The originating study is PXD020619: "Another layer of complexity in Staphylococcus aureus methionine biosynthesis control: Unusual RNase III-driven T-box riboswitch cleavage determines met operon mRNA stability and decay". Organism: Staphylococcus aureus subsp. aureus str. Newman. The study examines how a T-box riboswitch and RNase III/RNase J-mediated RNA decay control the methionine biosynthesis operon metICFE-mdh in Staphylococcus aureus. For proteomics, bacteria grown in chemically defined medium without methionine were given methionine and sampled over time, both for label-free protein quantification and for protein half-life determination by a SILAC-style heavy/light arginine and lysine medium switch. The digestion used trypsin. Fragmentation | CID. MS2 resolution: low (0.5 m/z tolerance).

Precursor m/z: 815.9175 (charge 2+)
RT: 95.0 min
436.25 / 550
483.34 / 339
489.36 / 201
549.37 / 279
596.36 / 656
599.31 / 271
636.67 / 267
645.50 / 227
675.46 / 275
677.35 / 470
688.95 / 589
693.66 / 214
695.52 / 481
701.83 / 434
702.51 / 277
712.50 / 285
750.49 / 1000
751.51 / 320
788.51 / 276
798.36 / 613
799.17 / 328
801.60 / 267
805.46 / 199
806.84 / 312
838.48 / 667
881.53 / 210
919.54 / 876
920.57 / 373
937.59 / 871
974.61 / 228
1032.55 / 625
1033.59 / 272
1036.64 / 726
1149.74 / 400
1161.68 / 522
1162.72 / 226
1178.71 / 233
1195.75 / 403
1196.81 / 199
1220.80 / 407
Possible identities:
- LDIQELNQQISDSK: 99%
Modified residues: none; Molecular formula: C68H115N19O27; Cleavages seen: 8 of 13; Protein: Uncharacterized protein (NWMN_1435, A0A0H3K8Q2); Neutral mass: 1629.820 Da
Fragment annotation:
919.54 y8
937.59 b8-NH3
1032.55 y9
436.25 y4
1161.68 y10
695.52 b6-NH3
677.35 y6
1195.75 b10
920.57 y8 iso1
806.84 precursor-H2O^2+
712.50 b6
549.37 y5
788.51 y7-NH3
1033.59 y9 iso1
599.31 b5
1178.71 b10-NH3
645.50 y11^2+
1162.72 y10 iso1
805.46 y7
1196.81 b10 iso1